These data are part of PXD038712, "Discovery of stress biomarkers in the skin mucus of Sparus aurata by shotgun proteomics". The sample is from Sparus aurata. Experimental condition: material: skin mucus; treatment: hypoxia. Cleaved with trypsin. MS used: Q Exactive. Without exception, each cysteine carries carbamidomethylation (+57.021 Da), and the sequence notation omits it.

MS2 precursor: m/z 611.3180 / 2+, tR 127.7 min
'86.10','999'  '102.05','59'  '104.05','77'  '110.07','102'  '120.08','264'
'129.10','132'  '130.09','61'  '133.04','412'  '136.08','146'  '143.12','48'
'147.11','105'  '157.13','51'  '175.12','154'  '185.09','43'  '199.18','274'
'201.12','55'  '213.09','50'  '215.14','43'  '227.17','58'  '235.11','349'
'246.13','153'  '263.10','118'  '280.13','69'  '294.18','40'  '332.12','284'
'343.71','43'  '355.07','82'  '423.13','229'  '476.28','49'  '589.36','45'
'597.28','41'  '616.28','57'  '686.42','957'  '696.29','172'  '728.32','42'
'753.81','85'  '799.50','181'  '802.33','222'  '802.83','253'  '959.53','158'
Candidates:
  DFCLPLTISR (confidence 99%)
Modifications: only the fixed ones
Elemental formula: C54H88N14O16S
Intensity explained: 60%
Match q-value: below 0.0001
Protein match: PDZ and LIM domain 5b (PDLIM5, A0A671XU18)
Location: 24-33
Residues whose order the peaks leave open: D1-F2, T7-S9
Peak annotations: y1 = 175.12, y4 = 476.28, y5 = 589.36, y6 = 686.42, y6^2+ = 343.71, y7 = 799.50, y8 = 959.53, b2 = 263.10, b3 = 423.13, a2 = 235.11, IS internal = 201.12, LT internal = 215.14, Imm-L/I = 86.10, Imm-F = 120.08, Imm-C(cam) = 133.04